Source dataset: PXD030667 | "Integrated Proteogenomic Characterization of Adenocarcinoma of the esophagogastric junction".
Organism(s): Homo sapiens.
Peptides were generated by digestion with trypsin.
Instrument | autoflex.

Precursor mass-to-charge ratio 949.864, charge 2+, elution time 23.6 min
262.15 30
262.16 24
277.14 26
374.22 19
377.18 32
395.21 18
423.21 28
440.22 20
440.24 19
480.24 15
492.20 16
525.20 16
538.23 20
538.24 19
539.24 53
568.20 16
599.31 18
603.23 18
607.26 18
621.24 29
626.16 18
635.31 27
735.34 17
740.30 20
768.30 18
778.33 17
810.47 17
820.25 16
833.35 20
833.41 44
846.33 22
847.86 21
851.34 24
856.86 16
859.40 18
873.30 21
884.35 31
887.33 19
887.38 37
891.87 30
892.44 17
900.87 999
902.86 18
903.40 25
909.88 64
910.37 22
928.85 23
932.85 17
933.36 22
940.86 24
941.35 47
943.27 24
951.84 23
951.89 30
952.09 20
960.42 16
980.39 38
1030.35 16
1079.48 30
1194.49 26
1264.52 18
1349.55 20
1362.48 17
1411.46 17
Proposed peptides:
1. HREDS[+79.9663]DVEMVEDDSR [99%]
Formula: C70H112N23O35PS; Calculated monoisotopic mass: 1897.7150 Da; Matched intensity: 59%; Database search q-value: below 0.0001; From protein: DNA mismatch repair protein Mlh1 (MLH1, P40692); Residues: 473-487; Organism: Homo sapiens; Neutral mass: 1897.713 Da; Stretches of unproven order: H1-E3, M9-V10, S14-R15
Fragment ions: {"262.15": "y2+", "277.14": "b2-NH3+", "377.18": "y3+", "395.21": "a3+", "423.21": "b3+", "492.20": "y4+", "538.24": "b4+", "603.23": "y5-H2O+", "607.26": "b5-H3PO4+", "621.24": "y5+", "820.25": "b6+", "833.35": "y7-H2O+", "851.34": "y7+", "900.87": "precursor-H3PO4++", "940.86": "precursor-H2O++", "941.35": "precursor-NH3++", "980.39": "y8+", "1030.35": "b8-H2O+", "1079.48": "y9+", "1194.49": "y10+"}